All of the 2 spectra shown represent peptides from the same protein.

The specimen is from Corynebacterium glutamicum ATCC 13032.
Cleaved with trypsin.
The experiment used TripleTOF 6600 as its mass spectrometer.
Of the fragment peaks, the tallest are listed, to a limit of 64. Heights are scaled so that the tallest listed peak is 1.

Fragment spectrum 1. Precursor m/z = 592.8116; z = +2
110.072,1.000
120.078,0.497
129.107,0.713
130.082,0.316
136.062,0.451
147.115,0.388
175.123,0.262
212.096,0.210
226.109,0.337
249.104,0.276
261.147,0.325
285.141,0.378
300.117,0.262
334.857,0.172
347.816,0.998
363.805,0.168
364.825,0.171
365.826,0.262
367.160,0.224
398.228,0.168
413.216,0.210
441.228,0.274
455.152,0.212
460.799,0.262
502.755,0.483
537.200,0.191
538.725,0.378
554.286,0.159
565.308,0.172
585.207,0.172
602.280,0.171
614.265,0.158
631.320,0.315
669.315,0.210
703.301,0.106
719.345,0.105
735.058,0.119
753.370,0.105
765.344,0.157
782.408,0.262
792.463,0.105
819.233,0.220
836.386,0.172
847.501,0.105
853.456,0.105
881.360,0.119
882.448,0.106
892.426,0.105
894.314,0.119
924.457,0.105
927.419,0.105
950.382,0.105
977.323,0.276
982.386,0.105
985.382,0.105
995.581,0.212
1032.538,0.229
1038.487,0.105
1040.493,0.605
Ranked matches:
* GVFHINNAANK (secure)
Ion assignments: 110.072 imm(H); 120.078 imm(F); 147.115 y1; 441.228 b4; 631.320 y6; 782.408 b7; 924.457 b9

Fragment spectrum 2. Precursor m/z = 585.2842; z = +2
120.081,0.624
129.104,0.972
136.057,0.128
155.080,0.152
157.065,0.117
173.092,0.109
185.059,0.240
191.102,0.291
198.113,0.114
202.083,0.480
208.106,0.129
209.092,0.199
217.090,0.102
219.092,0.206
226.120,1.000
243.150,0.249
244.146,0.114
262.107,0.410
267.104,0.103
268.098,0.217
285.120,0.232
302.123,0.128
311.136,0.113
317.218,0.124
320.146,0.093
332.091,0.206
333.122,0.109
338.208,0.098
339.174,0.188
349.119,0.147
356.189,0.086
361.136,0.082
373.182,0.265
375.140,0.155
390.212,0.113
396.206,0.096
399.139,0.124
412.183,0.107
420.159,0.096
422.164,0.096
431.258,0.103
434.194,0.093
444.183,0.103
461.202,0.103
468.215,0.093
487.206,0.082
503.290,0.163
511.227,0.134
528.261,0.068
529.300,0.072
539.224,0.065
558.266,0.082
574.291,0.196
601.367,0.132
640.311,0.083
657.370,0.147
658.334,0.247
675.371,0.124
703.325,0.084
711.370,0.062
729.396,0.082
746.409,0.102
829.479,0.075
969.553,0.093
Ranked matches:
* SNM(ox)ATAFNKLG (secure)
Ion assignments: 120.081 imm(F); 202.083 b2; 285.120 b3-64; 317.218 y3; 332.091 b3-17; 349.119 b3; 420.159 b4; 431.258 y4

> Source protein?
Small ribosomal subunit protein bS20 (rpsT, Q8NN66).

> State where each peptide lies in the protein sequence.
GVFHINNAANK (65-75), SNMATAFNKLG (77-87).

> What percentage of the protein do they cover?
25% coverage, from 22 of 87 residues.